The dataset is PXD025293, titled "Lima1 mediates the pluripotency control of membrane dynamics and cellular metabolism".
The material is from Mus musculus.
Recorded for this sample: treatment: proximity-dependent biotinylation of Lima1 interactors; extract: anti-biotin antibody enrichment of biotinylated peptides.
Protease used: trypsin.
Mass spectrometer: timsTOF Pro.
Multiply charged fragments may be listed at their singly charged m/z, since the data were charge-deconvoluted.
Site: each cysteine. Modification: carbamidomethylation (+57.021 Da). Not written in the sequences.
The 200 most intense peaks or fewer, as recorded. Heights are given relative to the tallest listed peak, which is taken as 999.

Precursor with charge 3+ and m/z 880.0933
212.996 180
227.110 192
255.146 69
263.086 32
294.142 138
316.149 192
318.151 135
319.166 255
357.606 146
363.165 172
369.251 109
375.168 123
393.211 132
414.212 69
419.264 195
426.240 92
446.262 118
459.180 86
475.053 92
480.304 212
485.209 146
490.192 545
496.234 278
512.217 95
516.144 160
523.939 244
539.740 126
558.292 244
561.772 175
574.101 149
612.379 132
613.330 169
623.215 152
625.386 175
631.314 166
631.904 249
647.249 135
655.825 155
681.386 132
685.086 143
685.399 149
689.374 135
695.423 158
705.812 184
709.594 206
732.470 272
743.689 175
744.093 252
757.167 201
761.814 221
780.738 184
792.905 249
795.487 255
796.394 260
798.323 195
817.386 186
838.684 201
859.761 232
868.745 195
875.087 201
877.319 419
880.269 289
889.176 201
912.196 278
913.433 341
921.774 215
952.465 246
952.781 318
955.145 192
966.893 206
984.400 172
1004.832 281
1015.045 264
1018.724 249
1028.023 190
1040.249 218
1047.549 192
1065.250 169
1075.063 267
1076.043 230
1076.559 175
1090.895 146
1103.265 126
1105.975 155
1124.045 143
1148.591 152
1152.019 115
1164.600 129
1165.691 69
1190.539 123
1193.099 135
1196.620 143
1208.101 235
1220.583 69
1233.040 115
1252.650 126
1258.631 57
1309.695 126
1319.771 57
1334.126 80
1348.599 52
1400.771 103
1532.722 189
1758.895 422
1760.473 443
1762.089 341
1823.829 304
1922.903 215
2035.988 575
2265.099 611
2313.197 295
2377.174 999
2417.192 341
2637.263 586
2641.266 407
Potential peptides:
1. TCLDLLVNWLHM[+15.9949]YLTNQDSGTK (good)
Modified residues: oxidation on M12
Chemical formula: C115H180N30O37S2
Calculated mass: 2637.2567 Da
Error: +0.5 ppm
Share of listed intensity explained: 13%
Backbone bonds with an ion: 9 of 21
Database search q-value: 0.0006
Protein: RNA polymerase I-specific transcription initiation factor RRN3 (Rrn3, B2RS91)
Protein positions: 422-443
Taxon: Mus musculus
Observed mass: 2637.258 Da
Peak assignments:
| m/z | ion |
|---|---|
| 318.151 | y6²⁺ |
| 375.168 | b3 |
| 490.192 | b4 |
| 705.812 | y12²⁺ |
| 1124.045 | b18²⁺ |
| 1823.829 | y15 |
| 1922.903 | y16 |
| 2035.988 | y17 |
| 2377.174 | y20 |